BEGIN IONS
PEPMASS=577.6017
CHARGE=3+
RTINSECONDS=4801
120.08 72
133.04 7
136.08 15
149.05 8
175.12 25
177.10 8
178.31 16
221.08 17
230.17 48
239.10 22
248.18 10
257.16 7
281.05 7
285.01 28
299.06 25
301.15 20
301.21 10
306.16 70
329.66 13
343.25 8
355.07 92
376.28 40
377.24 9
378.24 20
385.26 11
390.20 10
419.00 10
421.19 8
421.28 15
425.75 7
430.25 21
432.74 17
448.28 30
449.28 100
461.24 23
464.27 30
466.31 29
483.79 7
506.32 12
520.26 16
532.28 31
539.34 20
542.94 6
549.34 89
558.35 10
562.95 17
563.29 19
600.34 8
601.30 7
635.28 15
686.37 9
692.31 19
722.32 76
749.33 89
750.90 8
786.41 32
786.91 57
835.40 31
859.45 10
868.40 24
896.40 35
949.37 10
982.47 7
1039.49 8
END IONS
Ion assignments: {"175.12": "y_1", "306.16": "y_2", "421.19": "y_3", "520.26": "y_4", "635.28": "y_5", "722.32": "y_6", "835.40": "y_7", "982.47": "y_8", "1039.49": "y_9", "390.20": "b_1", "461.24": "b_2", "532.28": "b_3", "692.31": "b_4", "749.33": "b_5", "896.40": "b_6", "868.40": "a_6", "120.08": "imm(F)", "133.04": "imm(C(cam))", "230.17": "tag ion"}
Top hit: [TMT6plex]-C[Carbamidomethyl]AAC[Carbamidomethyl]GFLSDVDMR
How sure: almost certain
Precursor error: +2.5 ppm | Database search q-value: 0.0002

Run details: Sample source (organism): Arabidopsis thaliana. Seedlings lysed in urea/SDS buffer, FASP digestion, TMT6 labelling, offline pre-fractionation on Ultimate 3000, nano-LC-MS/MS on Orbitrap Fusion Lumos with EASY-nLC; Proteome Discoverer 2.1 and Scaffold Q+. Recorded for this sample: strain: Col-4; material: seedlings; genotype: wild type; medium: half-strength Murashige and Skoog, 1% sucrose, agar; fraction: 5. Proteins were digested with trypsin. Instrument: Orbitrap Fusion Lumos; fragmentation: HCD.